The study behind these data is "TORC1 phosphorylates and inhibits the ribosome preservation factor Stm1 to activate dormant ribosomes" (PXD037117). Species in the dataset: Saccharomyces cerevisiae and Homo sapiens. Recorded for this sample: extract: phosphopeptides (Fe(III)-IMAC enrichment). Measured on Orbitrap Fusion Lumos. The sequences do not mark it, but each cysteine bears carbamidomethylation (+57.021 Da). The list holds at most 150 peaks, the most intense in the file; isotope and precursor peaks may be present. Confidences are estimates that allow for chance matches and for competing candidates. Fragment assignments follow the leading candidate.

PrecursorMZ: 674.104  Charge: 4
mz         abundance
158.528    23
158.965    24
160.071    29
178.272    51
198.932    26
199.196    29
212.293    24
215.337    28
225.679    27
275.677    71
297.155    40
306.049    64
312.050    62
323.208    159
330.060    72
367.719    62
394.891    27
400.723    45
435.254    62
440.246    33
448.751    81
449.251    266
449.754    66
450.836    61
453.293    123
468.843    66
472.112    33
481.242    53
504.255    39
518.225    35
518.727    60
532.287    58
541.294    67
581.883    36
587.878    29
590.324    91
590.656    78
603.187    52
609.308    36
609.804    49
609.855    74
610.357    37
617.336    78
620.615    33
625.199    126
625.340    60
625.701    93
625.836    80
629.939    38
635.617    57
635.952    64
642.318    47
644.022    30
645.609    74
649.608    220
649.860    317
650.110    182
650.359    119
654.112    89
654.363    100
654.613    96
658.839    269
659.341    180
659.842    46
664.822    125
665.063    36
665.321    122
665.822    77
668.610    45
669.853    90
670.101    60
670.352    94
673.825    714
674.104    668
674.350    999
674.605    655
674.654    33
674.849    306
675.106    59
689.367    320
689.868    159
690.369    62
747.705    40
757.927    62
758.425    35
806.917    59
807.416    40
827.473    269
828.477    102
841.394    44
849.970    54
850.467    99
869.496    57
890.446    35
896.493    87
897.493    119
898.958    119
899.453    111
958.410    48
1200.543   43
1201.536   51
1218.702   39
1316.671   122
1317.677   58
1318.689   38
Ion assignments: none
Rank 1: unassigned
Precursor neutral mass: 2692.387 Da